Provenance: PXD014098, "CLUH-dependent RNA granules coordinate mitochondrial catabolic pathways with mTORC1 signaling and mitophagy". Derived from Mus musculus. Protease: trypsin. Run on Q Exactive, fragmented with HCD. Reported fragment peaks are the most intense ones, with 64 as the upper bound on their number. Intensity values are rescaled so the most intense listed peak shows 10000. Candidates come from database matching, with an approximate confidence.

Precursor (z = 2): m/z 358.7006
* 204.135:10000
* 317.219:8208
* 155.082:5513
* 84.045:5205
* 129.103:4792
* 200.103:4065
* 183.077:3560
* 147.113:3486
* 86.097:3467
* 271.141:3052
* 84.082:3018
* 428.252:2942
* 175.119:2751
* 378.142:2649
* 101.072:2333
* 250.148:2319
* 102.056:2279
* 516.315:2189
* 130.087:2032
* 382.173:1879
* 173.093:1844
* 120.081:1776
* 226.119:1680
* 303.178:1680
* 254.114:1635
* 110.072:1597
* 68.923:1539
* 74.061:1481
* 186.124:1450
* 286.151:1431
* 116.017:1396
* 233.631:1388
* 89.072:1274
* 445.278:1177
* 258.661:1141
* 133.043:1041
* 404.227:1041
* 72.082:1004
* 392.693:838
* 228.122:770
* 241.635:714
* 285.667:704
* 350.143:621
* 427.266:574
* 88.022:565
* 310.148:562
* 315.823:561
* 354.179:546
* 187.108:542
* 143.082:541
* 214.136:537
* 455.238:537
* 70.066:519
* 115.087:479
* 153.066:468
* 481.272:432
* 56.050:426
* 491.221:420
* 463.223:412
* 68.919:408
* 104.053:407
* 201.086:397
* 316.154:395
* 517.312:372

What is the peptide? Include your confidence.
  EAAQLGK (confidence 98%)

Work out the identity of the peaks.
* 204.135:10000 [y2]
* 317.219:8208 [y3]
* 155.082:5513 [?]
* 84.045:5205 [imm. E-H2O]
* 129.103:4792 [y1-H2O]
* 200.103:4065 [internal AQ]
* 183.077:3560 [b2-H2O]
* 147.113:3486 [y1]
* 86.097:3467 [imm. L/I]
* 271.141:3052 [internal AAQ]
* 84.082:3018 [imm. K-NH3]
* 428.252:2942 [y4-NH3]
* 175.119:2751 [?]
* 378.142:2649 [?]
* 101.072:2333 [imm. Q]
* 250.148:2319 [y5-NH3++]
* 102.056:2279 [a1]
* 516.315:2189 [y5]
* 130.087:2032 [y1-NH3]
* 382.173:1879 [b4-H2O]
* 173.093:1844 [a2]
* 120.081:1776 [?]
* 226.119:1680 [?]
* 303.178:1680 [?]
* 254.114:1635 [b3-H2O]
* 110.072:1597 [?]
* 68.923:1539 [?]
* 74.061:1481 [?]
* 186.124:1450 [y2-H2O]
* 286.151:1431 [?]
* 116.017:1396 [?]
* 233.631:1388 [?]
* 89.072:1274 [?]
* 445.278:1177 [y4]
* 258.661:1141 [y5++]
* 133.043:1041 [?]
* 404.227:1041 [?]
* 72.082:1004 [?]
* 392.693:838 [?]
* 228.122:770 [?]
* 241.635:714 [?]
* 285.667:704 [y6-NH3++]
* 350.143:621 [?]
* 427.266:574 [y4-H2O]
* 88.022:565 [?]
* 310.148:562 [?]
* 315.823:561 [?]
* 354.179:546 [?]
* 187.108:542 [y2-NH3]
* 143.082:541 [internal AA]
* 214.136:537 [?]
* 455.238:537 [?]
* 70.066:519 [?]
* 115.087:479 [internal AA-CO]
* 153.066:468 [?]
* 481.272:432 [?]
* 56.050:426 [?]
* 491.221:420 [?]
* 463.223:412 [?]
* 68.919:408 [?]
* 104.053:407 [?]
* 201.086:397 [b2]
* 316.154:395 [?]
* 517.312:372 [?]

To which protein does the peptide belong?
Thioredoxin reductase 2, mitochondrial (Txnrd2, Q9JLT4), residues 57 to 63.